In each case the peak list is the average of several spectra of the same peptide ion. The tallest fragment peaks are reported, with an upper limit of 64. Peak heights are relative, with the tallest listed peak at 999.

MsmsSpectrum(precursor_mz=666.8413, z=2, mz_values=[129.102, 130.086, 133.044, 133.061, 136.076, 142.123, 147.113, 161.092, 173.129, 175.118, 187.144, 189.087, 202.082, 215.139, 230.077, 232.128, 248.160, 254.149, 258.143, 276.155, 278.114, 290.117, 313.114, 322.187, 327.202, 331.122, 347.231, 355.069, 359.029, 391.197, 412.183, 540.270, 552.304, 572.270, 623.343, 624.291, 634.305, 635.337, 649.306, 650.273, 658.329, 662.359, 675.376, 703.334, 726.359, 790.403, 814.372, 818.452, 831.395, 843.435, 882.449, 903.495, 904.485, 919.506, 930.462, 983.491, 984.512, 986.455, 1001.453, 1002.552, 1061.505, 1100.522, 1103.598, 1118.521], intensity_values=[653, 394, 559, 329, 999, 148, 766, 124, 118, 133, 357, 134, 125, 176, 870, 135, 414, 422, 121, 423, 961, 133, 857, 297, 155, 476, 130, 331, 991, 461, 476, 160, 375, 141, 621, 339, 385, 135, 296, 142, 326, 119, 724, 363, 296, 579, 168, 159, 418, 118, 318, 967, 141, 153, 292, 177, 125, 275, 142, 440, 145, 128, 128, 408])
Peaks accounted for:
m/z 147.113: y1
m/z 248.160: y2
m/z 347.231: y3
m/z 675.376: y6
m/z 790.403: y7
m/z 903.495: y8
m/z 1002.552: y9
m/z 1103.598: y10
m/z 552.304: y10^2
m/z 230.077: b2
m/z 331.122: b3
m/z 986.455: b9
m/z 129.102: y1-18
m/z 130.086: y1-17
m/z 313.114: b3-18
m/z 412.183: b4-18
m/z 202.082: a2
m/z 904.485: y8 isotope
Sequence: NDTVLDGRDVTK
How sure: 0.99
PTMs: none
Chemical formula: C54H93N17O22
Calculated monoisotopic mass: 1331.6681 Da
Bond coverage: 8 of 11
Protein match: L-asparaginase 2 (ansB, P00805)
Order not fixed by the main ion series: N1-D2, G7-D9

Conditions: Sample species: Escherichia coli. Ion dissociation was performed by HCD.